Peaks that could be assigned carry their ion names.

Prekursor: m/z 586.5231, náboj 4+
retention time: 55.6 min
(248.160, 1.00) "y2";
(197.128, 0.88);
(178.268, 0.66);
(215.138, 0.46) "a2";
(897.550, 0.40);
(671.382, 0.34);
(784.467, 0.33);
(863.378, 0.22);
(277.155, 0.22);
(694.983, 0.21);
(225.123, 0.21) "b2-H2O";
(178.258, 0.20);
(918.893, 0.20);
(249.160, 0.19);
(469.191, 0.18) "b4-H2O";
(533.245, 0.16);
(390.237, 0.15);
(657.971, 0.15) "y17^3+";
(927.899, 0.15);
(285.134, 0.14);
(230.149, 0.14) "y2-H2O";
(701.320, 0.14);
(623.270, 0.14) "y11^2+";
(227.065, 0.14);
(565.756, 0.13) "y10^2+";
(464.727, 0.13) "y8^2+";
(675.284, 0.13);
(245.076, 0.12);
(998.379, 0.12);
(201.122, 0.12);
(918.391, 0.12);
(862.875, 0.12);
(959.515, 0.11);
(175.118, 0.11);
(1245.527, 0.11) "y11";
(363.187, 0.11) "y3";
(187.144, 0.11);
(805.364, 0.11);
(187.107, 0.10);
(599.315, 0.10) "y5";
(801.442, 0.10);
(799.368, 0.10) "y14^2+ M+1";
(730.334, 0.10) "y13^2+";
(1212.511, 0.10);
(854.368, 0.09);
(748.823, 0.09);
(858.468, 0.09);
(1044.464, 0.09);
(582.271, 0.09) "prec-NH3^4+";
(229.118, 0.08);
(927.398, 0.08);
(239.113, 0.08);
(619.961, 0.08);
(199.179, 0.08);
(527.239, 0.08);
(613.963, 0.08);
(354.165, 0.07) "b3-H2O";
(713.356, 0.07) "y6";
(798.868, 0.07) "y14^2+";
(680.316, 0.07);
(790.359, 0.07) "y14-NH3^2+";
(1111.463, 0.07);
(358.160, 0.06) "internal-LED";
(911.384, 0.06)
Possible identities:
#1 ELEDLFHTIDSDNTNHVDTK, probability 99%
Calculated mass: 2342.0662 Da
Mass error: -1.3 ppm
Cleavages seen: 10 of 19
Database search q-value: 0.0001
Protein: N-terminal EF-hand calcium-binding protein 2 (NECAB2, A0A2I3LJM5)
Stretches of unproven order: E1-E3, D4-F6, T8-I9, S11-D12, N13-T14, H16-V17, T19-K20
Probably co-isolated: LYLINSPVVR [z=2] - y1 175.118, b2 277.155, b3 390.237, y6 671.382, y7 784.467, y8 897.550

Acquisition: Conditions of this sample: organism: Papio (baboon). The sample was digested using trypsin. The measurements used Orbitrap Fusion Lumos as the mass spectrometer and HCD for fragmentation.